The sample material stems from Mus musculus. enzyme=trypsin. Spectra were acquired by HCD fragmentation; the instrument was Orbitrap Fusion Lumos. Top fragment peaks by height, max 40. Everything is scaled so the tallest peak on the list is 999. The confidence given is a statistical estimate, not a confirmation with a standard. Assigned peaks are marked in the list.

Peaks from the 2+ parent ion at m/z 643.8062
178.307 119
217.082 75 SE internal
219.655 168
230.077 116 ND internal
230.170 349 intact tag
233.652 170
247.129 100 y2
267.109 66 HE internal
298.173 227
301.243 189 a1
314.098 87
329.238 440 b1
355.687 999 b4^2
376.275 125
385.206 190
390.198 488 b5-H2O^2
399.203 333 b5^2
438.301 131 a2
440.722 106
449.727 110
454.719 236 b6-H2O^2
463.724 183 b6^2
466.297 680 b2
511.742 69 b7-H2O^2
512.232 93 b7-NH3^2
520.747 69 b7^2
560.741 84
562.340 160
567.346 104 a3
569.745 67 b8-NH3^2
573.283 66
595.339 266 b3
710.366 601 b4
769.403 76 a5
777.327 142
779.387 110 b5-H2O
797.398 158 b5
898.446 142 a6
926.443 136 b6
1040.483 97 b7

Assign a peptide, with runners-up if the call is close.
[TMT6plex]-VHEDSENDL (confident, 99%)

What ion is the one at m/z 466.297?
Identity of m/z 466.297: b2 - the first 2 residues (VH), charge 1+.

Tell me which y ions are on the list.
y2.

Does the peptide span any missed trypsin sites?
No missed sites.